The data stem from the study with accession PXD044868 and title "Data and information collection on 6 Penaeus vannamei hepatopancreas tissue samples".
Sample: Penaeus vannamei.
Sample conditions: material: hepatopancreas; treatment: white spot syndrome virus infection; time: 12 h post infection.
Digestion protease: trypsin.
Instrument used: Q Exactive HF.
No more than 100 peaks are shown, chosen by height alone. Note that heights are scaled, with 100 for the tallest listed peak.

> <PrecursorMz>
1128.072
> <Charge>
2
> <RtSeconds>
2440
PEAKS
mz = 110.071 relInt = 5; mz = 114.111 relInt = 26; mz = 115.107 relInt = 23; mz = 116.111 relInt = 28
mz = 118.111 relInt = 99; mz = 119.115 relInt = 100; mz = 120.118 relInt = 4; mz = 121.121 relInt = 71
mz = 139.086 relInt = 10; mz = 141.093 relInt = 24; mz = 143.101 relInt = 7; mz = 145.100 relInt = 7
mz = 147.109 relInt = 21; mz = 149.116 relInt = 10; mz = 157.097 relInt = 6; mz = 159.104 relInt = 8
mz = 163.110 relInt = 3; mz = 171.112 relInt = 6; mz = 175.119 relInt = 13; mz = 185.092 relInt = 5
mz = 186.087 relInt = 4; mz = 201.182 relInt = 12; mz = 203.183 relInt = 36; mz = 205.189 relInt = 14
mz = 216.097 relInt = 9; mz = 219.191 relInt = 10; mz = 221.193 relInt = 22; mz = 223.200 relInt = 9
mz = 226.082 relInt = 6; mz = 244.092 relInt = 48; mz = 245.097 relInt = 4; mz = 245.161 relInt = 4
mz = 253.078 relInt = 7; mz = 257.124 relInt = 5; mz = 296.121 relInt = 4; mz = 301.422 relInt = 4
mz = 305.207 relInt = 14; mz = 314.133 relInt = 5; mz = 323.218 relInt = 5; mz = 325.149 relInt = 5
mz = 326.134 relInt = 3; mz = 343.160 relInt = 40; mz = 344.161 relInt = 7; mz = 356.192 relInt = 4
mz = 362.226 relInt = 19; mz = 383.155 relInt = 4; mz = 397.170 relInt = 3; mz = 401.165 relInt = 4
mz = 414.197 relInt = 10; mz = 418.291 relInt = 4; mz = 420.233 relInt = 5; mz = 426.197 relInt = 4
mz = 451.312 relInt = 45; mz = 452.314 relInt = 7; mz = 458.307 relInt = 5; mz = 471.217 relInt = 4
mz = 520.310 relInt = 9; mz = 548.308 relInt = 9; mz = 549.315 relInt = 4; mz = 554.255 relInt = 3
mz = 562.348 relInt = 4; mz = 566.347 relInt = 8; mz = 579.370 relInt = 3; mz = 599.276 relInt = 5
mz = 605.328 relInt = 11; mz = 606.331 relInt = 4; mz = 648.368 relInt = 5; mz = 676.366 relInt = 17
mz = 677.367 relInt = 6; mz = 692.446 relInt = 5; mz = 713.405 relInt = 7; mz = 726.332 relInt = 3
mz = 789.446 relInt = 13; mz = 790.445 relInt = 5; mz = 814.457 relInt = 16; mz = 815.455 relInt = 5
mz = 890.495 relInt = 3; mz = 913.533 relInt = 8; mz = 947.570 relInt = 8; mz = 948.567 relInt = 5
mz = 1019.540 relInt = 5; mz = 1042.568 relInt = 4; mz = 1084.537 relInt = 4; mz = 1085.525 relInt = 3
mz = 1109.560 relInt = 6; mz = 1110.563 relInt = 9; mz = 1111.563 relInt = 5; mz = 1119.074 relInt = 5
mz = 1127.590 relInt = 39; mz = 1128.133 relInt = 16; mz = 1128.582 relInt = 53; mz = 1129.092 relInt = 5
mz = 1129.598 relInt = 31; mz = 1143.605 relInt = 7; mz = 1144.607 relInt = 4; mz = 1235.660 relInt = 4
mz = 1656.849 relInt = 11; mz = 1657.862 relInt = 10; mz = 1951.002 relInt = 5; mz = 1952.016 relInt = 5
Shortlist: {"NEVAGQPSESLTEVTFDK[iTRAQ8plex]": "near certain"}
Formula: C90[13C]7H155N24[15N]O36
Organism: Penaeus vannamei
Order not shown by the fragments: N1-E2, P7-L11
Annotation:
  451.312 y_1
  566.347 y_2
  713.405 y_3
  814.457 y_4
  913.533 y_5
  1042.568 y_6
  1143.605 y_7
  1656.849 y_12
  244.092 b_2
  343.160 b_3
  414.197 b_4
  471.217 b_5
  599.276 b_6
  226.082 b_2-H2O
  325.149 b_3-H2O
  326.134 b_3-NH3
  397.170 b_4-NH3
  216.097 a_2
  1119.074 prec-H2O 2+
  257.124 int(AGQ)
  296.121 int(PSE-H2O)
  314.133 int(PSE)
  356.192 int(VAGQ)
  401.165 int(PSES)
  114.111 reporter ion
  115.107 reporter ion
  116.111 reporter ion
  118.111 reporter ion
  119.115 reporter ion
  120.118 reporter ion
  121.121 reporter ion
  245.097 b_2 13C
  344.161 b_3 13C
  452.314 y_1 13C
  815.455 y_4 13C
  1144.607 y_7 13C
  1657.862 y_12 13C